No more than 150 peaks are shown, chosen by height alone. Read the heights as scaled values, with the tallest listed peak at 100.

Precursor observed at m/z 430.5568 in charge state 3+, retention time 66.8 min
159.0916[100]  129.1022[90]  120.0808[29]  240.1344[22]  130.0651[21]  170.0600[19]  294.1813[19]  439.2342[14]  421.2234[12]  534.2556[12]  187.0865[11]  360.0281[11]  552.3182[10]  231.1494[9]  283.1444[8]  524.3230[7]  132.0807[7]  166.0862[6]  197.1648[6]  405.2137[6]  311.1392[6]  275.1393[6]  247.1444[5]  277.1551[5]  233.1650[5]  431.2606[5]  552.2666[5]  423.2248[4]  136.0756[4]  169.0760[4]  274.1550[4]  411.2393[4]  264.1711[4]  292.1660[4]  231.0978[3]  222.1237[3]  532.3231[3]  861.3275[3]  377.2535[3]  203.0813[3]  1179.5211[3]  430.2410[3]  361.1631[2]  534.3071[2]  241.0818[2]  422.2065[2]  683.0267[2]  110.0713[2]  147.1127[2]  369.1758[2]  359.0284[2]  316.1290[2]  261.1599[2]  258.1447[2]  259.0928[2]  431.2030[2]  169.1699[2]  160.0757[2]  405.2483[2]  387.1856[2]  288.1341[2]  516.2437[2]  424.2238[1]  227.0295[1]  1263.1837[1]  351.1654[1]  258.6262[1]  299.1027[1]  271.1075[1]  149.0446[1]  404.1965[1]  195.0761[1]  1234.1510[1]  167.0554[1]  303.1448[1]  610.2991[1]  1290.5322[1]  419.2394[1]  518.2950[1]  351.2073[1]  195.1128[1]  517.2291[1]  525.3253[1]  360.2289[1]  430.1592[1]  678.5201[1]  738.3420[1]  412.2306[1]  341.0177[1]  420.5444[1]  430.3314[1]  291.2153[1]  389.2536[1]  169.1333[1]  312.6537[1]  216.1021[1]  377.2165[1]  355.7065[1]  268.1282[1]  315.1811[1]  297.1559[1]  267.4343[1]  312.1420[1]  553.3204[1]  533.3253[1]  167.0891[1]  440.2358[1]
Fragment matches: 166.09: y1 +F | 294.18: y2 +K | 423.22: y3 +E | 552.27: y4 +E | 738.34: y5 +W | 292.17: b2 +KY | 439.23: b3 +F | 552.32: b4 +L | 277.16: y2-NH3 | 405.21: y3-H2O | 534.26: y4-H2O | 361.16: y5-NH3 2+ | 274.16: b2-H2O | 275.14: b2-NH3 | 421.22: b3-H2O | 422.21: b3-NH3 | 534.31: b4-H2O | 264.17: a2 | 411.24: a3 | 524.32: a4 | 231.10: internal-EE-CO | 233.17: internal-FL-CO | 240.13: internal-EK-H2O | 241.08: internal-EE-H2O | 258.14: internal-EK | 259.09: internal-EE | 261.16: internal-FL | 283.14: internal-YF-CO | 288.13: internal-WE-CO | 311.14: internal-YF | 316.13: internal-WE | 369.18: internal-EEK-H2O | 387.19: internal-EEK | 424.22: internal-YFL | 610.30: internal-YFLW | 120.08: F immonium | 136.08: Y immonium | 159.09: W immonium | 167.09: y1 M+1 | 312.14: internal-YF M+1 | 440.24: b3 M+1 | 525.33: a4 M+1 | 553.32: b4 M+1
Possible identities:
* KYFLWEEKF (confidence 0.99)
Theoretical neutral mass: 1288.6492 Da
Matched intensity: 55%
Cleavages seen: 7 of 8
Protein match: GRB2-related adapter protein (GRAP, Q13588)
Position in protein: 117-125
Measured neutral mass: 1288.649 Da

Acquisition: Sample species: Homo sapiens. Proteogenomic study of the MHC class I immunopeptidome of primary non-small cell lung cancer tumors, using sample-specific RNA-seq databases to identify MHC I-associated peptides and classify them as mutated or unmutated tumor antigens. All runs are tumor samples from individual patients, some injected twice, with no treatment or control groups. The sample: material: lung tumor tissue; clinical group: non-small cell lung carcinoma; extract: MHC class I immunoprecipitation (W6/32), eluted peptides. Digestion enzyme: none used. Source instrument: orbitrap.